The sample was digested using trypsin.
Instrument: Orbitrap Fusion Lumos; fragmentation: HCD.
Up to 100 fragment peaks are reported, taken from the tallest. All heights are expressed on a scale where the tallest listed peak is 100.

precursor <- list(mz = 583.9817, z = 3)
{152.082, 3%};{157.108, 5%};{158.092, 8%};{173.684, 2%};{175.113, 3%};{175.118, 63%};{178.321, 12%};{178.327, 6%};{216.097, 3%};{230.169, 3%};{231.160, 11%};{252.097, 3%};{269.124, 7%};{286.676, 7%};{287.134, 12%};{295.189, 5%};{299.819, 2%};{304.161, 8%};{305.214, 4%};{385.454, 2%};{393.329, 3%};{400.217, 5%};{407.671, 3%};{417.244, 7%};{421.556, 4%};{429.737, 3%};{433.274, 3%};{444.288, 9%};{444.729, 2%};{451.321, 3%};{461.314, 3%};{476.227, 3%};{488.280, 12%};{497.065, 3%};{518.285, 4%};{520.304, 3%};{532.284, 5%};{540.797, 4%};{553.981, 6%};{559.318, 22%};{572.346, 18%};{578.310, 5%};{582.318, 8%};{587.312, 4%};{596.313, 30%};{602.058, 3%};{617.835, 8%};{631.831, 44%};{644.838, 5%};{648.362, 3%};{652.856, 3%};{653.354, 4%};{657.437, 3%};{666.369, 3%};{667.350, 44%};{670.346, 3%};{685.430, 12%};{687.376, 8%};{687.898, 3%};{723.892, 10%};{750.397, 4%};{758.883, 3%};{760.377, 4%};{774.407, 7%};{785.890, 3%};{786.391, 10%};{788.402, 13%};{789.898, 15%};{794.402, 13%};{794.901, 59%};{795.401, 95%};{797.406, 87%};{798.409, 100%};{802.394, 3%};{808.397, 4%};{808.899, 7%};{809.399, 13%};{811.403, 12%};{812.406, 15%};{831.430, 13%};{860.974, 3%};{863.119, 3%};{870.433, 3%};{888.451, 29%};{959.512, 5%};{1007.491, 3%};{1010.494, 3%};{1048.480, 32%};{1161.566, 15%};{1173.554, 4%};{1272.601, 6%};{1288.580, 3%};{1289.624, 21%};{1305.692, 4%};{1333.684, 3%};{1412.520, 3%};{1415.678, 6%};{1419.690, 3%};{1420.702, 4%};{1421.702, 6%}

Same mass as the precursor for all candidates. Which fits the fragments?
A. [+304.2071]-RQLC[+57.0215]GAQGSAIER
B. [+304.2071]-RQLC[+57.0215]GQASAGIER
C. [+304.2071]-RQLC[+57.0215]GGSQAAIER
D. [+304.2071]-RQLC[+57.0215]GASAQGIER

Final answer: C, [+304.2071]-RQLC[+57.0215]GGSQAAIER. Per candidate, the matched b and y ions number 18 for A, 16 for B, 22 for C and 16 for D.

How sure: firm, 99%
Interpreted peaks: 157.11 y1-H2O+ | 158.09 y1-NH3+ | 175.12 y1+ | 216.10 SQ internal | 231.16 b1++ | 286.68 b2-NH3++ | 287.13 y2-NH3+ | 295.19 b2++ | 304.16 y2+ | 305.21 tag ion | 400.22 y3-NH3+ | 417.24 y3+ | 444.73 y9++ | 461.31 b1+ | 488.28 y4+ | 532.28 b7++ | 559.32 y5+ | 572.35 b2-NH3+ | 578.31 parent-NH3+++ | 587.31 b8-H2O++ | 596.31 b8++ | 631.83 b9++ | 667.35 b10++ | 670.35 y6-NH3+ | 685.43 b3-NH3+ | 687.38 y6+ | 723.89 b11++ | 774.41 y7+ | 831.43 y8+ | 870.43 y9-H2O+ | 888.45 y9+ | 1048.48 y10+ | 1161.57 y11+ | 1272.60 y12-NH3+ | 1289.62 y12+ | 1305.69 a10+ | 1333.68 b10+